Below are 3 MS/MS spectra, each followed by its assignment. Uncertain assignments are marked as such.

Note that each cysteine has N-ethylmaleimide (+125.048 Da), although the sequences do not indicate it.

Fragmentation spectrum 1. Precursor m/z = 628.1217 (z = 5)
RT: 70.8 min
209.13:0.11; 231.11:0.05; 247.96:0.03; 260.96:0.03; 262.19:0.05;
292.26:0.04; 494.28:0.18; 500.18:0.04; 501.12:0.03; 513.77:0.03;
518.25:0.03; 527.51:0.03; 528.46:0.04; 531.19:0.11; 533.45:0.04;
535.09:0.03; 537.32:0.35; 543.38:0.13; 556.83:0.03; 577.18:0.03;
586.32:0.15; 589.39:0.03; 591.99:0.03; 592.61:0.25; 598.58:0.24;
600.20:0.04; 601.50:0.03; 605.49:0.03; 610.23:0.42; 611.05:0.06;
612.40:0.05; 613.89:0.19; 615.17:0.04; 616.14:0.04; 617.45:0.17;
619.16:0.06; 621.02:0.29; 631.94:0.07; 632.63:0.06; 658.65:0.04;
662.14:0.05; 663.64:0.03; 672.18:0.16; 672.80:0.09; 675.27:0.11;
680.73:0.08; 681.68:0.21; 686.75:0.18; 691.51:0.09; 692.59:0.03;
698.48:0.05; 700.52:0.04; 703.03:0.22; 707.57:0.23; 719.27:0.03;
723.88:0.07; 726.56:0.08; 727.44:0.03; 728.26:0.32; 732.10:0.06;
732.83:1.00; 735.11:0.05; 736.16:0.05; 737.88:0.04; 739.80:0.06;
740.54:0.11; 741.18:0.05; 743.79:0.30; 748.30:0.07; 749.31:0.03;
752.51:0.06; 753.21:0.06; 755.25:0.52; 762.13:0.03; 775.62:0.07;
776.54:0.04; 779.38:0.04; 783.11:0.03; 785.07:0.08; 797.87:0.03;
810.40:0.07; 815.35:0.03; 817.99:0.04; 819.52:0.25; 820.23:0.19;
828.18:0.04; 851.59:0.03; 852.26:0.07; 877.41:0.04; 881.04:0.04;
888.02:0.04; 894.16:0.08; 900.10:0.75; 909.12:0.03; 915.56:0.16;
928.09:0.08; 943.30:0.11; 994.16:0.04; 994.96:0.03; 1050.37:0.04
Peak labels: y2 +DK at 262.19, y5 +WNI at 675.27, y8^2+ +RET at 531.19, y13^2+ at 820.23, y23^3+ at 900.10, y24^3+ +E at 943.30, b2 +AH at 209.13, b13^2+ at 681.68, b15^3+ +HE at 543.38, b16^3+ or y14^3+ at 592.61, y12^2+ or a8 at 755.25
Peptide candidates:
#1 AHTEGSTVVRPLLHEFVSDRETWNIDK (99%)
Chemical formula: C138H214N40O44
Matched intensity: 24%
Protein's organism: Mus musculus
Precursor neutral mass: 3135.572 Da
Residues the ladder does not order: A1-H2, G5-L13, F16-D19, R20-T22, W23-I25, D26-K27

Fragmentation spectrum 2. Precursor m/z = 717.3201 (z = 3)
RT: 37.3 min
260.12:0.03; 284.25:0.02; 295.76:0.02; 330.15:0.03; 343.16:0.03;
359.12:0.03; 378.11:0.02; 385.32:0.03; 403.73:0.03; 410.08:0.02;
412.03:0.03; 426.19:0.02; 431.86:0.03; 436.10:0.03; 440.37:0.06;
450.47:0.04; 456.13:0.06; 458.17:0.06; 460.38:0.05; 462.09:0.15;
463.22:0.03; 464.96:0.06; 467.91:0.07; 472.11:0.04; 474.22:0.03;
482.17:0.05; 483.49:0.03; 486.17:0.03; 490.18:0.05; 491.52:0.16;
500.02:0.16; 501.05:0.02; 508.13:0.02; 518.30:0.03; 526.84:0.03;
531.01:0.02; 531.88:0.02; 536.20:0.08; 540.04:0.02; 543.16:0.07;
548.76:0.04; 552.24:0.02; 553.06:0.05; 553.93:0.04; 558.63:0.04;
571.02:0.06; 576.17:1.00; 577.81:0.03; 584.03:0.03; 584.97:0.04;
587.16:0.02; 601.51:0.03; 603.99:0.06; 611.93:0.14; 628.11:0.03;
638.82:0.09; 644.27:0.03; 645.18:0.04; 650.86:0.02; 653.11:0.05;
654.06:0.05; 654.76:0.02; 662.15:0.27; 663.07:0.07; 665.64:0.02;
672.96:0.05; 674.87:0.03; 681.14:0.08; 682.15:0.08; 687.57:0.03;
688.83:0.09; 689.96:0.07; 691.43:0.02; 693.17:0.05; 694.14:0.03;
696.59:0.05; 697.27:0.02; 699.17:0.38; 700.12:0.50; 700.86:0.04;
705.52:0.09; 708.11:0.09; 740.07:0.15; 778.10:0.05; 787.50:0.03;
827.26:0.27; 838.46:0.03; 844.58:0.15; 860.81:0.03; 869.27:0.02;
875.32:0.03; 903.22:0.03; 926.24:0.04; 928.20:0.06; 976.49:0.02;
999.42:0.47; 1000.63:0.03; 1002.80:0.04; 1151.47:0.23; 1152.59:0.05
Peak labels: y4 at 462.09, y6 +YD at 740.07, y7 +S at 827.26, y8 +V at 926.24, y10 +PQ at 1151.47, y10^2+ at 576.17, y11^2+ +A at 611.93, b9 at 999.42, b9^2+ at 500.02, b12^2+ +PQV at 662.15, b13^2+ +S at 705.52, b15^2+ +YD at 844.58, b9-H2O^2+ or b9-NH3^2+ at 491.52, y4 isotope at 463.22, y10 isotope at 1152.59
Peptide candidates:
#1 HNGMVNQM(+15.99)APQVSYDPSMK (55%)
#2 HNGM(+15.99)VNQMAPQVSYDPSMK (40%)
Localization is not certain.
Protein's organism: Mus musculus
Precursor neutral mass: 2148.938 Da

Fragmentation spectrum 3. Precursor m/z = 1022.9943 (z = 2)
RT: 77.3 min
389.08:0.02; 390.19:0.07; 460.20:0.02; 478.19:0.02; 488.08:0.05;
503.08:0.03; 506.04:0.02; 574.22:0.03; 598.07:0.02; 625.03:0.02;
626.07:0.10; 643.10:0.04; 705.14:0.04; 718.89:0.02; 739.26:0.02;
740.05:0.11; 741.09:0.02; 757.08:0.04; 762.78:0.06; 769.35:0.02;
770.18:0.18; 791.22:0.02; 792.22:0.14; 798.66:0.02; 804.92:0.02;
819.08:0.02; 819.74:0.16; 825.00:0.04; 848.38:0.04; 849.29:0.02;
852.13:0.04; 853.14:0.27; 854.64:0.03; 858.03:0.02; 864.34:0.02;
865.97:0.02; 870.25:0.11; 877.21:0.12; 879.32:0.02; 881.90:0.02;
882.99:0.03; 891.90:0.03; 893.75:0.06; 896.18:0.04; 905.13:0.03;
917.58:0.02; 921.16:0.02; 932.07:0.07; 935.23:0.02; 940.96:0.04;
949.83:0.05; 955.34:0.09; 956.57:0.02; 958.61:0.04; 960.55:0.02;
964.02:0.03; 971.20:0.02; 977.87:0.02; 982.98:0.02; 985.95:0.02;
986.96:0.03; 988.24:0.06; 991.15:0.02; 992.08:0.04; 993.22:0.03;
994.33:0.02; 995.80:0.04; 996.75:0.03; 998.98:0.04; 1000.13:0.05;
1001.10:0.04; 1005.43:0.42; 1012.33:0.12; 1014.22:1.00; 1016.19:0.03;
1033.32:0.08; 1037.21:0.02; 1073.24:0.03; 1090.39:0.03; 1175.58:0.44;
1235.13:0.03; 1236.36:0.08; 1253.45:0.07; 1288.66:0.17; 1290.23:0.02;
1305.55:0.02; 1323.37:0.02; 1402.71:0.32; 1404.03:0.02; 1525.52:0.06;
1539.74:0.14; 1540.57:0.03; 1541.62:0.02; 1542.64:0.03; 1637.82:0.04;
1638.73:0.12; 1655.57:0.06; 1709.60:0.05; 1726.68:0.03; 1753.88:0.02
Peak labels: y5 at 503.08, y6 +A at 574.22, y7 +M at 705.14, y8 +S at 792.22, y9 +Y at 955.34, y10 +G at 1012.33, y11 +Y at 1175.58, y12 +L at 1288.66, y13 +N at 1402.71, y14 +H at 1539.74, y14^2+ at 770.18, y15 +V at 1638.73, y16^2+ +D at 877.21, b5 at 643.10, b6 +N at 757.08, b7 +L at 870.25, b8 +Y at 1033.32, b9 +G at 1090.39, b10 +Y at 1253.45, b13 +SMA at 1542.64, b14 +I at 1655.57, b15 +A at 1726.68, b4-H2O at 488.08, b5-NH3 at 626.07, b6-NH3 at 740.05, b7-NH3 at 853.14, b9-NH3 at 1073.24, b10-NH3 at 1236.36, b13-NH3 at 1525.52, b15-NH3 at 1709.60, a8 at 1005.43, precursor-H2O^2+ at 1014.22, b6-NH3 isotope at 741.09, y14 isotope at 1540.57
Peptide candidates:
#1 QYDVHNLYGYSMAIATAK (99%)
Chemical formula: C92H137N23O28S
Matched intensity: 69%
Protein's organism: Mus musculus
Precursor neutral mass: 2043.974 Da
Residues the ladder does not order: Q1-Y2, T16-K18

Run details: Digested with trypsin. Fragmentation was carried out by CID, with Orbitrap Fusion Lumos as the instrument. Low-resolution MS/MS; allow 0.5 m/z on fragment masses.